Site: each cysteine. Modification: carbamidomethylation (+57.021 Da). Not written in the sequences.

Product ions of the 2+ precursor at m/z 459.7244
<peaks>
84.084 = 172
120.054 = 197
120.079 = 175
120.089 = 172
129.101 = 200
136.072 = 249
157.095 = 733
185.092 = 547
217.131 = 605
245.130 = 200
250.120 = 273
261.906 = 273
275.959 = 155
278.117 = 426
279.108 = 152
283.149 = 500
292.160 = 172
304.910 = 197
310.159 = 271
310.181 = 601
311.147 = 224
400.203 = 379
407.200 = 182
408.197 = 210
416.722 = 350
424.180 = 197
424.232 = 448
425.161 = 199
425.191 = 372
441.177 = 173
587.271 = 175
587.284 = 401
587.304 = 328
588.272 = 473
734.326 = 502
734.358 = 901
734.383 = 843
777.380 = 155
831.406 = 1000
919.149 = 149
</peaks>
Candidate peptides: {"SPFYNYK": "99%"}
Calculated mass: 917.4283 Da
Matched intensity: 44%
Bond coverage: 5 of 6
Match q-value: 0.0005
Observed mass: 917.434 Da
Annotation:
y2	310.181
y3	424.232
y4	587.284
y5	734.358
y6	831.406
b2	185.092
y1-H2O	129.101
y3-NH3	407.200
a2	157.095
int PFY	408.197
int FYN	425.191
int YNY	441.177
immonium K-NH3	84.084
immonium F	120.079

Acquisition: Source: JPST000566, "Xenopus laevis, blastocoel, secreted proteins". The sample derives from Xenopus laevis. Digestion enzyme: trypsin.